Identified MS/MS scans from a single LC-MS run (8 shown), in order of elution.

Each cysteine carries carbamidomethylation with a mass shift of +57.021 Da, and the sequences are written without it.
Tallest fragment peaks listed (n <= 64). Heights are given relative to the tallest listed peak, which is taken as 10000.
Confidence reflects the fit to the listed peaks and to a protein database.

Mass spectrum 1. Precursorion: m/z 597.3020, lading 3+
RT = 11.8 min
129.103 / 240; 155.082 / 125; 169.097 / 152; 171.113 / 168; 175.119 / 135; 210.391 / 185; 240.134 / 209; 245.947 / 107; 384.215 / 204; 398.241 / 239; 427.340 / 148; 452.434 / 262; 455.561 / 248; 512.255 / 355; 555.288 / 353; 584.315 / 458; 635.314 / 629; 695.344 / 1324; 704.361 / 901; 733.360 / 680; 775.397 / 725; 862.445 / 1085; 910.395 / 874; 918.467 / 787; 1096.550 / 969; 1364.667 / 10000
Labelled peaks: 175.119 is y1 +R, 704.361 is y8, 775.397 is y9 +A, 862.445 is y10 +S, 1096.550 is y12 +PH, 1364.667 is y16, 733.360 is y17 2+ +T, 171.113 is b2 +VA, 155.082 is int GP
Peptide: VAGPTPGGGPHSAASGSGIGR
ID confidence: strong, 90%
Modifications: none
Precursor error: -1.4 ppm
Cleavages seen: 8 of 20
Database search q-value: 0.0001
Measured neutral mass: 1788.884 Da

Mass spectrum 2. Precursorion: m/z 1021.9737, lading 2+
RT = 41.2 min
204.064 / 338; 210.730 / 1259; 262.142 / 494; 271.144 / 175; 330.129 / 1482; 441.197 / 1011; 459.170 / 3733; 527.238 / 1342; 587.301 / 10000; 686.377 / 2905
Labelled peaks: 262.142 is y2 +DK, 587.301 is y5 +PDI, 686.377 is y6 +V, 330.129 is b3 +(+42.01)-SEA, 459.170 is b4 +E, 441.197 is int EVPD
Peptide: (+42.01)-SEAEAETQSGPVEVPDIDK
ID confidence: strong, 90%
Modifications: acetylation on the N-terminus
Precursor error: +0.0 ppm
Cleavages seen: 5 of 18
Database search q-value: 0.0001
Measured neutral mass: 2041.933 Da

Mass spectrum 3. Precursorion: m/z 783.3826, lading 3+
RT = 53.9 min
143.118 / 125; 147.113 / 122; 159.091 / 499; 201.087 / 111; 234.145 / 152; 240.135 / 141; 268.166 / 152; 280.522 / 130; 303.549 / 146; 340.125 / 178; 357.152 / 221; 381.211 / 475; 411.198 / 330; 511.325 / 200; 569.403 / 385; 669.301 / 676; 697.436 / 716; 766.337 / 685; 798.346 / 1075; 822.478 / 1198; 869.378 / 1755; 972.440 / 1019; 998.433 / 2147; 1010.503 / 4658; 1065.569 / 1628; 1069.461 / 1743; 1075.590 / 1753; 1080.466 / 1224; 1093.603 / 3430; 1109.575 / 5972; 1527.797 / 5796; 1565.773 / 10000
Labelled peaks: 147.113 is y1 +K, 234.145 is y2 +S, 381.211 is y3 +F, 669.301 is y6 +ACG, 798.346 is y7 +E, 869.378 is y8 +A, 998.433 is y9 +E, 1069.461 is y10 +A, 822.478 is b8, 1093.603 is b11 +SPS, 1075.590 is b11-H2O, 143.118 is a2, 159.091 is W immonium
Peptide: VAIGLRPDSPSWAEAEACGFSK
ID confidence: strong, 90%
Modifications: only the fixed ones
Precursor error: -0.3 ppm
Cleavages seen: 10 of 21
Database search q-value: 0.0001
Measured neutral mass: 2347.126 Da

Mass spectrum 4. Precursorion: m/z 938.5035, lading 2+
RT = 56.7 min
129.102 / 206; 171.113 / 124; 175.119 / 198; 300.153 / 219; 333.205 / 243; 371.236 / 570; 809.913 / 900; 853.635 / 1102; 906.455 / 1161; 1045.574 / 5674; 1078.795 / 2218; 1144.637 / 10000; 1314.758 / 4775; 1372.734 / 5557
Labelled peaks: 175.119 is y1 +R, 371.236 is y3 +PV, 1045.574 is y9, 1144.637 is y10 +V, 1314.758 is y12 +GI, 171.113 is b2 +LG, 300.153 is b3 +E
Peptide: LGEDFGIVSTFNPKPVR
ID confidence: strong, 90%
Modifications: none
Precursor error: +1.8 ppm
Cleavages seen: 7 of 16
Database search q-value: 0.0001
Measured neutral mass: 1874.992 Da

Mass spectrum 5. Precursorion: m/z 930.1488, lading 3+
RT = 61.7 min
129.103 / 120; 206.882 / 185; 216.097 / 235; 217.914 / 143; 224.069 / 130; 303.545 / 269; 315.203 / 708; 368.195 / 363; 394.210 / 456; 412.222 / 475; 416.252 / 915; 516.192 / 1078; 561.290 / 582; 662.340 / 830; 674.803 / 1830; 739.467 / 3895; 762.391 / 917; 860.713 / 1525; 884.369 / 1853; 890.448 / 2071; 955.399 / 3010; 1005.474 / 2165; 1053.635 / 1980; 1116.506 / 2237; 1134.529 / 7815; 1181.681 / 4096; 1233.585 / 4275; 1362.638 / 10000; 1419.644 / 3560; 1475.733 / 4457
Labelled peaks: 315.203 is y3 +PAK, 416.252 is y4 +T, 739.467 is y7 +PLI, 1053.635 is y11, 1181.681 is y13 +GA, 516.192 is b5, 884.369 is b9, 955.399 is b10 +A, 129.103 is y1-H2O, 1419.644 is b16-H2O, 216.097 is int AGS, 412.222 is int PAAAT
Peptide: AGEEEPAEAAPAAATAAVGAGSAVPLITPAK
ID confidence: strong, 90%
Modifications: none
Precursor error: -1.6 ppm
Cleavages seen: 8 of 30
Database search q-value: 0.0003
Measured neutral mass: 2787.425 Da

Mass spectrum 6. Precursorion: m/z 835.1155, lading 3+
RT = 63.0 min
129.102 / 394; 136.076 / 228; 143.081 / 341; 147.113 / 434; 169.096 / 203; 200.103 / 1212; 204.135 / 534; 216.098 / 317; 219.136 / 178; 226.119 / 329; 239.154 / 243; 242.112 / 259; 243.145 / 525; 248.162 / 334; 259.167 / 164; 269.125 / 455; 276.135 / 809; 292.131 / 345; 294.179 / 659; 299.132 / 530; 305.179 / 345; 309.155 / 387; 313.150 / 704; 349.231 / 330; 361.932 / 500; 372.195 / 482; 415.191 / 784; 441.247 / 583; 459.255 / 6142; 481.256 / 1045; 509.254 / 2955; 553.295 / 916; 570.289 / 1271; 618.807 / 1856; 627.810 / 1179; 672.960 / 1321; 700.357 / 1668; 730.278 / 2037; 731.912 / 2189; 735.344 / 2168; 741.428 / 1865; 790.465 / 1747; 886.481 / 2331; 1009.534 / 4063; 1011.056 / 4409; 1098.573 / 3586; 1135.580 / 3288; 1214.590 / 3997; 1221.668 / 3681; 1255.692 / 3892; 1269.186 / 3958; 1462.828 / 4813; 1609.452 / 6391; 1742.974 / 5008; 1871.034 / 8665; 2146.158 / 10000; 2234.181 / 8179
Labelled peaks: 147.113 is y1 +K, 204.135 is y2 +G, 305.179 is y3 +T, 459.255 is y5 +PG, 1098.573 is y12, 790.465 is y16 2+, 1742.974 is y17 +Y, 1871.034 is y18 +Q, 2146.158 is y21 +GAF, 143.081 is b2 +AA, 200.103 is b3 +G, 415.191 is b6 +ASG, 129.102 is y1-H2O, 441.247 is y5-H2O, 570.289 is y6-H2O, 1462.828 is y15-H2O, 731.912 is y15-H2O 2+, 216.098 is int GAS, 276.135 is int FQ, 292.131 is int QY, 313.150 is int PGTG, 136.076 is Y immonium
Peptide: AAGASGAFQYVIIRPGGLVSEPGTGK
ID confidence: strong, 90%
Modifications: none
Precursor error: +0.6 ppm
Cleavages seen: 12 of 25
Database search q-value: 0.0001
Measured neutral mass: 2502.325 Da

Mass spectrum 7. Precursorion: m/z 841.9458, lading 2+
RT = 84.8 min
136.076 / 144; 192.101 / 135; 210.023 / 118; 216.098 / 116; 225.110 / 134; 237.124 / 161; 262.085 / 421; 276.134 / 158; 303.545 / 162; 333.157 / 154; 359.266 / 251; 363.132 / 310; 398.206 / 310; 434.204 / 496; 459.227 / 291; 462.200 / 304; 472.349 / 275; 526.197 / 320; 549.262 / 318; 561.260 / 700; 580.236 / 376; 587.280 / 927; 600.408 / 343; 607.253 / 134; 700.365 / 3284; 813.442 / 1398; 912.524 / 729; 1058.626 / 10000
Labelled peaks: 359.266 is y3 +IVK, 472.349 is y4 +I, 600.408 is y5 +Q, 1058.626 is y9, 526.197 is b5, 462.200 is b5-CH4SO, 607.253 is b6-H2O, 237.124 is a2, 216.098 is int TGG, 262.085 is int GGM(+15.99), 276.134 is int FQ, 363.132 is int TGGM(+15.99), 459.227 is int PDVF, 587.280 is int PDVFQ, 700.365 is int PDVFQI, 136.076 is Y immonium
Peptide: YTGGM(+15.99)VPDVFQIIVK
ID confidence: strong, 90%
Modifications: oxidation on M5
Precursor error: +1.3 ppm
Cleavages seen: 5 of 14
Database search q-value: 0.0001
Measured neutral mass: 1681.877 Da

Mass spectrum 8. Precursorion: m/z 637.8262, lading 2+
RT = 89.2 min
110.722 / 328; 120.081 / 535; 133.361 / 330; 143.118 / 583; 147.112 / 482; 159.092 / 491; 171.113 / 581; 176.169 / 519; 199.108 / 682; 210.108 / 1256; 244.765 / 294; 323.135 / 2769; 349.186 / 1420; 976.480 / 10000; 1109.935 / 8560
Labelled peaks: 147.112 is y1 +K, 349.186 is y3 +AM, 323.135 is b4, 120.081 is F immonium
Peptide: (-17.03)-QGPGLELFTAMK
ID confidence: strong, 90%
Modifications: cyclisation to pyroglutamate on the N-terminus
Precursor error: +0.1 ppm
Cleavages seen: 3 of 11
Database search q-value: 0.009
Measured neutral mass: 1273.638 Da

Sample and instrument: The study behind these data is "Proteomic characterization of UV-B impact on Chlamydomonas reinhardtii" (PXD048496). This one is from Chlamydomonas reinhardtii. The study examines how UV-B exposure changes the proteome of the green alga Chlamydomonas reinhardtii, with attention to photoprotection and light-harvesting complex proteins. Cells were exposed to UV-B or kept under a UV-B-blocking filter, both under dim white light, for 16 h, in three biological replicates each. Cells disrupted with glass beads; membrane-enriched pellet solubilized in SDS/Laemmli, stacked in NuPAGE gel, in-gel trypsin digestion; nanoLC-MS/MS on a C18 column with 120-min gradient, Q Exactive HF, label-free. The peptides come from proteins digested with trypsin. Which instrument? Q Exactive HF.